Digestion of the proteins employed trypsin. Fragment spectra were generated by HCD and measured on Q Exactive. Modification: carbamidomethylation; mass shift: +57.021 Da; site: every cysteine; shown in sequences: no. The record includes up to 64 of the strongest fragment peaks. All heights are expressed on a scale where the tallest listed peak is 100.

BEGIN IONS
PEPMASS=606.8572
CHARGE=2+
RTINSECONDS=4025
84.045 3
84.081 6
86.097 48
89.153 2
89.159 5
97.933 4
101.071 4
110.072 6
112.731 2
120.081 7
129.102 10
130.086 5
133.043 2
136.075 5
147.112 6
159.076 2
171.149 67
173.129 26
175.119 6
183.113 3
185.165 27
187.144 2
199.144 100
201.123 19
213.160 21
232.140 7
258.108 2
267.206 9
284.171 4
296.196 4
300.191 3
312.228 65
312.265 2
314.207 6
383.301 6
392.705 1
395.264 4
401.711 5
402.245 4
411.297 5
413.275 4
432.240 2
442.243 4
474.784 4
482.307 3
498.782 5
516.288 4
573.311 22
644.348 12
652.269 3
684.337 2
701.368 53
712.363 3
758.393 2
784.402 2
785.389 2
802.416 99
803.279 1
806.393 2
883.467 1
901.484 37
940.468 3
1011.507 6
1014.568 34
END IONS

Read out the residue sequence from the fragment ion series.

The neutral mass calculated from the precursor m/z 606.8572 and charge 2+ is 1211.700 Da.

Start at 19.018 (water plus a proton) and follow the y series from the C-terminus:
y1 175.119: +156.101 = R
y2 232.140: +57.021 = G
y4 402.245: +170.105 = a gap (could be A + V, or G + L/I, in either order)
y5 516.288: +114.043 = N
y6 573.311: +57.023 = G
y7 644.348: +71.037 = A
y8 701.368: +57.020 = G
y9 802.416: +101.048 = T
y10 901.484: +99.068 = V
y11 1014.568: +113.084 = L/I
From the last y ion to the whole peptide (MH+): 198.14 = tentatively V + V

b series, N-terminal residue first, counted from a proton (1.007):
b2 199.144: +198.137 = tentatively V + V
b3 312.228: +113.084 = L/I
b4 411.297: +99.069 = V

From these steps alone: <gap 198.137>LVTGAGN<gap 170.105>GR. Read L as L or I.

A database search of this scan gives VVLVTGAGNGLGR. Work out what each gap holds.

- VV: calculated 198.137, observed 198.137
- GL: calculated 170.106, observed 170.105
Calculated mass 1211.699 Da; observed 1211.700 Da.

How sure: secure
What each peak is:
175.119	y1
232.140	y2
402.245	y4
516.288	y5
573.311	y6
644.348	y7
701.368	y8
802.416	y9
401.711	y9++
901.484	y10
1014.568	y11
199.144	b2
312.228	b3
411.297	b4
684.337	y8-NH3
784.402	y9-H2O
785.389	y9-NH3
392.705	y9-H2O++
883.467	y10-H2O
442.243	y10-H2O++
498.782	y11-H2O++
171.149	a2
383.301	a4
159.076	int TG
173.129	int VT-CO
183.113	int VT-H2O
185.165	int VL-CO
201.123	int VT
213.160	int VL
296.196	int LVT-H2O
314.207	int LVT
413.275	int VLVT
86.097	immonium L/I